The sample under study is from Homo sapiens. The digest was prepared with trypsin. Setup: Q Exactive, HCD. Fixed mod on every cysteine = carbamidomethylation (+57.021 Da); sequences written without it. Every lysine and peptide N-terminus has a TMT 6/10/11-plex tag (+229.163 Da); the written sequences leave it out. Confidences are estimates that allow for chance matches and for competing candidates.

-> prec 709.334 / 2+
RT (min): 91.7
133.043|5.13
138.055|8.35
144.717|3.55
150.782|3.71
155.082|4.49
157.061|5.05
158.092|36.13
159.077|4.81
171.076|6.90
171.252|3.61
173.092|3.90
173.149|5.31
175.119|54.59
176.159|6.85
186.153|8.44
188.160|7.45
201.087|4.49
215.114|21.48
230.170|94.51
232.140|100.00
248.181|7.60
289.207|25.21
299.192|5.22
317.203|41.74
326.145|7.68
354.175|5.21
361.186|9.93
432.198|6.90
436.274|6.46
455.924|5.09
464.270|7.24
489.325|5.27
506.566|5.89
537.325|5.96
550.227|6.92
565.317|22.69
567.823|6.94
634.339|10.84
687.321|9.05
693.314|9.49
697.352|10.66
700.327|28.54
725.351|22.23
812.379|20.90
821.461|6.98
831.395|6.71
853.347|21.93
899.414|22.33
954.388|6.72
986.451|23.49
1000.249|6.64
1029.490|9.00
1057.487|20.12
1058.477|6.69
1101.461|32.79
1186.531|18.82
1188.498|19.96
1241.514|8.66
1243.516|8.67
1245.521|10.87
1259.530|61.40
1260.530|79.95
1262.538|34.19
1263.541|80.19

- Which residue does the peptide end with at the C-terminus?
  The residue is arginine (R).

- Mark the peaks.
  - y1, 175.119
- y2, 232.140
- y3, 361.186
- y7, 693.314
- y8, 853.347
- y9, 954.388
- y10, 1101.461
- b1, 317.203
- b2, 464.270
- b3, 565.317
- b4, 725.351
- b5, 812.379
- b6, 899.414
- b7, 986.451
- b8, 1057.487
- b9, 1186.531
- y1-NH3, 158.092
- y2-NH3, 215.114
- a1, 289.207
- a2, 436.274
- a3, 537.325
- a4, 697.352
- a8, 1029.490
- p-H2O^2, 700.327
- internal SA, 159.077
- internal AE-CO, 173.092
- internal AE, 201.087
- Imm-C(cam), 133.043
- cleaved tag, 230.170

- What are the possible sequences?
  SFTCSSSAEGR
Reliability: near certain

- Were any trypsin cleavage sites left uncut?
  It has none.